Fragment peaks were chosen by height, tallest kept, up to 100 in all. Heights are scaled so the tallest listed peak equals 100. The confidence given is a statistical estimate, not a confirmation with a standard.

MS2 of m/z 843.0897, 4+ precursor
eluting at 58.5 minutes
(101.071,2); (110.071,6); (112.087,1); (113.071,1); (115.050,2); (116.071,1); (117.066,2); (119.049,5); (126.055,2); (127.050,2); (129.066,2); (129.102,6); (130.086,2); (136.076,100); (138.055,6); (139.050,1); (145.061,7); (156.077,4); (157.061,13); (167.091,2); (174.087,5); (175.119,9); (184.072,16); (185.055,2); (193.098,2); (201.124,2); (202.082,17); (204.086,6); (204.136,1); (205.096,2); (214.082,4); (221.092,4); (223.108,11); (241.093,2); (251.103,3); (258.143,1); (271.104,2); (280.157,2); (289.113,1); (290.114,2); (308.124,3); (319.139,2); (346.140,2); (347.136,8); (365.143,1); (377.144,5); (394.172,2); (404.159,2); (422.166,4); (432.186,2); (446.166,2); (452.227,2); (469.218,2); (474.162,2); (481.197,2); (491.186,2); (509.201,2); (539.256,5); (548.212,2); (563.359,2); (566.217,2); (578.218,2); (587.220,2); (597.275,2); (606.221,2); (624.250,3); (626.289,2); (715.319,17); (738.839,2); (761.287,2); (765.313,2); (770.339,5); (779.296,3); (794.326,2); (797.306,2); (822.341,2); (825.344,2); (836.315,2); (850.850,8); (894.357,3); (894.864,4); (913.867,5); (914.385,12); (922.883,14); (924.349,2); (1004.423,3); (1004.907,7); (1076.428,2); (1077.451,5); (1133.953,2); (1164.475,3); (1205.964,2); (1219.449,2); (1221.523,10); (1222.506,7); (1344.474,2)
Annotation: immonium H (110.071); immonium R-NH3 (112.087); b1 (115.050); int GS-CO (117.066); int GS-H2O (127.050); immonium Y (136.076); int GS (145.061); a2 (174.087); y1 (175.119); b2-H2O (184.072); int YG-CO (193.098); b2 (202.082); int YG (221.092); int SY-CO (223.108); int SY (251.103); int SGGS (289.113); int SYG-H2O (290.114); int SYG (308.124); b3-H2O (347.136); b3 (365.143); a4 (394.172); b4-H2O (404.159); b4 (422.166); y4 (452.227); b5-H2O (491.186); b5 (509.201); y5 (539.256); b6-H2O (548.212); b6 (566.217); y6 (626.289); y17^2 (765.313); y8 (770.339); b9-H2O (779.296); b9 (797.306); y19^2 (822.341); y20^2 (850.850); y21^2 (894.357); y21^2 isotope (894.864); y22-H2O^2 (913.867); y10 (914.385); y22^2 (922.883); y23^2 (1004.423); y25^2 (1076.428); y11 (1077.451); y12 (1164.475); b29-H2O^2 (1219.449); y13 (1221.523)
Leading candidate: (cam)-GSYGSGGSSYGSGGGSYGSGGGGGGHGSYGSGSSSGGYR (85%)
Chemical formula: C135H189N45O58 | Bond coverage: 23 of 38 | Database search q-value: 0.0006 | Protein: Keratin, type II cytoskeletal 1 (KRT1, P04264) | Residues: 550-588 | Organism: Homo sapiens | Measured neutral mass: 3368.330 Da

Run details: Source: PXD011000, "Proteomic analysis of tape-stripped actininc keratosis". Origin (species): Homo sapiens. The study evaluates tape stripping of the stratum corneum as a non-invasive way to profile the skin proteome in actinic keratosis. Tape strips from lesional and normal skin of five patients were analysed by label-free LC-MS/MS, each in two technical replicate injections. Recorded for this sample: material: skin stratum corneum (tape strip); clinical group: actinic keratosis lesion. Digestion: trypsin. The instrument was Q Exactive, and the fragmentation method was HCD.